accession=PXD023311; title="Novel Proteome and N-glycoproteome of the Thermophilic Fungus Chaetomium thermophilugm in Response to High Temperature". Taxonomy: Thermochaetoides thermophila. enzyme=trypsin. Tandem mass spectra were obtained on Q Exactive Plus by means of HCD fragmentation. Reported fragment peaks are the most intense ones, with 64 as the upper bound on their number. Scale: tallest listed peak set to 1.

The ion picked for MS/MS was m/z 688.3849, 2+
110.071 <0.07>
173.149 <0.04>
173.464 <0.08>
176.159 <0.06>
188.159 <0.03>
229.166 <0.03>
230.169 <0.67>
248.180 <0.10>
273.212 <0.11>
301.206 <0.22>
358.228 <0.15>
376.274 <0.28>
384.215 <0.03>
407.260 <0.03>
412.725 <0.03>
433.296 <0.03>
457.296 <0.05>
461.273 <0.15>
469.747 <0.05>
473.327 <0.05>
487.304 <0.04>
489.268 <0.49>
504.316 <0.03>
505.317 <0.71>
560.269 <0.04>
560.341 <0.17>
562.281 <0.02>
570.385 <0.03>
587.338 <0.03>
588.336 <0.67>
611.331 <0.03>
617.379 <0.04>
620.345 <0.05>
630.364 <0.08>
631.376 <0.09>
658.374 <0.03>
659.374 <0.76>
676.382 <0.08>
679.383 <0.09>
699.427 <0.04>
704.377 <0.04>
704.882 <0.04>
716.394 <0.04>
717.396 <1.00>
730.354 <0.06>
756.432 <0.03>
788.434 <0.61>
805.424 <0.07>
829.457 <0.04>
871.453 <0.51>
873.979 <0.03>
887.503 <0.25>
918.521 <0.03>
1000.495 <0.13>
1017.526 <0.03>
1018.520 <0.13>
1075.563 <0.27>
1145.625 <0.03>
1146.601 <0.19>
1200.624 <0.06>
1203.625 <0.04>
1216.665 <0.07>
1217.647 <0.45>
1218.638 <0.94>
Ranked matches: {"[+229.1629]-AGMVAPDEK[+229.1629]": "99%"}
Mods: a TMT 6/10/11-plex tag on the N-terminus and a TMT 6/10/11-plex tag on K9 | Chemical formula: C54[13C]8H104N12[15N]2O18S | Error: -2.2 ppm | Matched intensity: 68% | Organism: Chaetomium thermophilum | Measured neutral mass: 1374.755 Da | Order taken from the database: none
Marked peaks: 230.17 is cleaved tag; 273.21 is a1; 301.21 is b1; 358.23 is b2; 376.27 is y1; 461.27 is a3; 487.30 is y2-18; 489.27 is b3; 505.32 is y2; 560.34 is a4; 588.34 is b4; 620.35 is y3; 631.38 is a5; 659.37 is b5; 679.38 is precursor-18^2; 717.40 is y4; 756.43 is b6; 788.43 is y5; 871.45 is b7; 887.50 is y6; 1000.50 is b8; 1075.56 is y8
Likely also present: [+229.1629]-GGIIEGGGEK[+229.1629] (2+), giving 457.30 is b3; 676.38 is y5; 699.43 is b5; 805.42 is y6